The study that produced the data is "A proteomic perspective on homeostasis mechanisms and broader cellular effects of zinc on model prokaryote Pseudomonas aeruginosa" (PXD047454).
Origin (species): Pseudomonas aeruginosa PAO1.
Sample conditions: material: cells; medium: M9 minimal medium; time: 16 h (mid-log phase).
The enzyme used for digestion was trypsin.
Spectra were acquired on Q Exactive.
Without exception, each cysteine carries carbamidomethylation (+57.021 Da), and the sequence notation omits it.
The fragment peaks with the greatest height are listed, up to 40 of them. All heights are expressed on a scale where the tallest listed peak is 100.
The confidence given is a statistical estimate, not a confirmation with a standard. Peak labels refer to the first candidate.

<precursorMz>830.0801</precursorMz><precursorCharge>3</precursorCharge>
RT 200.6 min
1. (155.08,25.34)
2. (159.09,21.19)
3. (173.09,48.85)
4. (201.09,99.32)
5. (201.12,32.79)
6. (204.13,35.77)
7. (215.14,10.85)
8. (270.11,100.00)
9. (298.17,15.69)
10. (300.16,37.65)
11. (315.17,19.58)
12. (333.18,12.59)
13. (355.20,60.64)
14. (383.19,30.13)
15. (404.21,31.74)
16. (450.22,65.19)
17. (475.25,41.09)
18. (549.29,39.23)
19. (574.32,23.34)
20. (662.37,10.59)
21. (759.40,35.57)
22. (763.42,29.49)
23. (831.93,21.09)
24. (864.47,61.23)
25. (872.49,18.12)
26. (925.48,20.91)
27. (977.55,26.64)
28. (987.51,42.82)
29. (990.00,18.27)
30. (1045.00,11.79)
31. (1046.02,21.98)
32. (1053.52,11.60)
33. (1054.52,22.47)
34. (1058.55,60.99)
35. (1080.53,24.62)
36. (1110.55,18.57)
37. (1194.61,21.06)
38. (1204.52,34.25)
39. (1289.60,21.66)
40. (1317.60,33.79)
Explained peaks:
b3+	270.11
int. AE	201.09
y11+	1058.55
a4+	355.20
int. AE-CO	173.09
y10+	987.51
y5+	475.25
int. LAD	300.16
y2+	204.13
y8+	759.40
b11+	1204.52
b12+	1317.60
y4+	404.21
b4+	383.19
b2+	155.08
y6+	574.32
Imm-W	159.09
y17++	831.93
y3-H2O+	315.17
y9+	872.49
y3+	333.18
y20-NH3++	1045.00
y20++	1053.52
y14-H2O++	662.37
First choice: GPDIQEWGELGLLADLNAVAAEGK + a sodium ion in place of a proton (+21.982 Da) (site open)
Estimated confidence: very likely, 90%
Alternatives: -
Taxon: Pseudomonas aeruginosa
Precursor neutral mass: 2487.218 Da